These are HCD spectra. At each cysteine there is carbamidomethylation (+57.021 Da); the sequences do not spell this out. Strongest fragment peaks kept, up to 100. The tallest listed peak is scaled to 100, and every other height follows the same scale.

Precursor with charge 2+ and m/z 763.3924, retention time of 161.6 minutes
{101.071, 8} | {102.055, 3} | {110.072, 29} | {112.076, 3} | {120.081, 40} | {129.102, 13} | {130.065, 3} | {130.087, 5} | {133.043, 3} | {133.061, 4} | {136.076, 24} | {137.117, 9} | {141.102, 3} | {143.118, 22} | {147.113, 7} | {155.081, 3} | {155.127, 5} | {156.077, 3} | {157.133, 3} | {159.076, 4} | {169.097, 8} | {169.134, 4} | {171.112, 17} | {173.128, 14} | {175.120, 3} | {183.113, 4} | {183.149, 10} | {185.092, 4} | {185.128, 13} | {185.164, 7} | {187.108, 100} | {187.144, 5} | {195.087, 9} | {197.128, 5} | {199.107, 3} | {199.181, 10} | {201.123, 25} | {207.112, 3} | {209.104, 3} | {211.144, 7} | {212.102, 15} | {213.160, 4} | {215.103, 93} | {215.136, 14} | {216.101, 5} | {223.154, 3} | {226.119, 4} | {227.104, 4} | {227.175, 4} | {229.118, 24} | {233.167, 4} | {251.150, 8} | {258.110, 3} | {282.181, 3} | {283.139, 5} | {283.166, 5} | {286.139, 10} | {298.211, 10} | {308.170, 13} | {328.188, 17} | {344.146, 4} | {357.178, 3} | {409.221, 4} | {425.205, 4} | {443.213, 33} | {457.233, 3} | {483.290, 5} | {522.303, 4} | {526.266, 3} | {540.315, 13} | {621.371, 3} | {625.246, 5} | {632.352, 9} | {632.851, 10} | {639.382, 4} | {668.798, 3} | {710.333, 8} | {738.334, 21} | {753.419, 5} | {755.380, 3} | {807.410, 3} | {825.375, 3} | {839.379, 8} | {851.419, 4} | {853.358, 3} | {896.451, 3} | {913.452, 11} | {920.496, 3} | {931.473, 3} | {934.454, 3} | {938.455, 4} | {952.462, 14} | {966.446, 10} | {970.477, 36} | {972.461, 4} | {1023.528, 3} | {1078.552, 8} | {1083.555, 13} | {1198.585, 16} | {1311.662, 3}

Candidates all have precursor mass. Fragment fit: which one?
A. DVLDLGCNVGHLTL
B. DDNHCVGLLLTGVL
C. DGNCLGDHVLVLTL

A
How many b and y ions does each candidate match? 13 for A, 0 for B and 0 for C.

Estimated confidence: near certain
Fragment assignments:
ion	m/z
immonium H	110.072
immonium C(cam)	133.043
LG-28 internal	143.118
LG internal	171.112
VL-28 internal	185.164
a2	187.108
GH internal	195.087
LD-28 internal	201.123
VL internal	213.160
b2	215.103
y2-18	215.136
HL-28 internal	223.154
LD internal	229.118
HL internal	251.150
DLG internal	286.139
GHL internal	308.170
b3	328.188
GHLT internal	409.221
b4-18	425.205
b4	443.213
y8(2+)	457.233
y4	483.290
y5-18	522.303
y5	540.315
y6-18	621.371
y6	639.382
y7	753.419
y8	913.452
y9-18	952.462
y9	970.477
y10	1083.555
y11	1198.585
y12	1311.662